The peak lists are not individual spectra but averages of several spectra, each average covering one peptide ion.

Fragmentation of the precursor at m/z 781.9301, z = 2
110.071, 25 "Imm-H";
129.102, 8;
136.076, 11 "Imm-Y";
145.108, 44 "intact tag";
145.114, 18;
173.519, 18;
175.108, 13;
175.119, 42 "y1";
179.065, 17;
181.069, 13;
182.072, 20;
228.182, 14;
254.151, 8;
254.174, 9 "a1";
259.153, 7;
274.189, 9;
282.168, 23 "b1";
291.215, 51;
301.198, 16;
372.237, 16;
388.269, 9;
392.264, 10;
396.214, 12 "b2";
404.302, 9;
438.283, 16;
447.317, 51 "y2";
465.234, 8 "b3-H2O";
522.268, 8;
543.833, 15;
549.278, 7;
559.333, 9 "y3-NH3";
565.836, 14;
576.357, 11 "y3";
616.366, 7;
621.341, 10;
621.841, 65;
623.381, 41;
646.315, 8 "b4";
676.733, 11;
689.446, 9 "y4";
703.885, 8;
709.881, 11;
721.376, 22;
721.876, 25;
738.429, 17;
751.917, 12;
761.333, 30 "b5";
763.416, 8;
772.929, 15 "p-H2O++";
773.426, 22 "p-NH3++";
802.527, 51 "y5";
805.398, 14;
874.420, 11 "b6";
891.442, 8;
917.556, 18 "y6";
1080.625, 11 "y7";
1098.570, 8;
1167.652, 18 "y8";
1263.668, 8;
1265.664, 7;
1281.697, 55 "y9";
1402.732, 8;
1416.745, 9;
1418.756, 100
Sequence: [+144.1021]-HNSYDIIEK[+144.1021]R
Match probability: 0.99
Modified residues: an iTRAQ 4-plex tag on the N-terminus and an iTRAQ 4-plex tag on K9 | Formula: C63[13C]6H111N19[15N]2O20 | Calculated monoisotopic mass: 1561.8456 Da | Intensity explained: 41% | Protein match: Falcilysin (FLN, Q76NL8) | Protein's organism: Plasmodium falciparum | Residues the ladder does not order: none

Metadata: Biological source: Plasmodium falciparum. Fragmentation mode: HCD.